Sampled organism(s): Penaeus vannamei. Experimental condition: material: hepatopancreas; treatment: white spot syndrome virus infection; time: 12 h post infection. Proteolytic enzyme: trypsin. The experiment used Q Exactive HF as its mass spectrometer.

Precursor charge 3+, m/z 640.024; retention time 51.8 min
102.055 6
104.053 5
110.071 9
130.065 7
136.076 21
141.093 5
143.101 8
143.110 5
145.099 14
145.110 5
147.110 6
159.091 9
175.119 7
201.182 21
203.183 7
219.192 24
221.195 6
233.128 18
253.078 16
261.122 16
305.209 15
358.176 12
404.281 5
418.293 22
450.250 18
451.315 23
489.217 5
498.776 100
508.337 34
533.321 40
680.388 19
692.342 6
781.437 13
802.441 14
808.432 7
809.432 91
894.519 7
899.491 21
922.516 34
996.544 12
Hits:
- (+304.21)-LDFEIPPYMGK(+304.21) (0.99)
Mods: an iTRAQ 8-plex tag on the N-terminus and an iTRAQ 8-plex tag on K11
Elemental formula: C76[13C]14H140N18[15N]2O23S
Explained intensity: 76%
Protein: Apolipoprotein D (C7M84_012501, A0A423SYK6)
Taxon: Penaeus vannamei
Residues whose order the peaks leave open: Y8-M9
Labelled peaks: 451.315: y1+ | 508.337: y2+ | 802.441: y4+ | 899.491: y5+ | 450.250: y5++ | 996.544: y6+ | 498.776: y6++ | 418.293: b1+ | 533.321: b2+ | 680.388: b3+ | 809.432: b4+ | 922.516: b5+ | 781.437: a4+ | 894.519: a5+ | 233.128: internal PY-CO | 261.122: internal PY | 358.176: internal PPY | 489.217: internal PPYM | 102.055: Imm-E | 104.053: Imm-M | 136.076: Imm-Y | 305.209: intact tag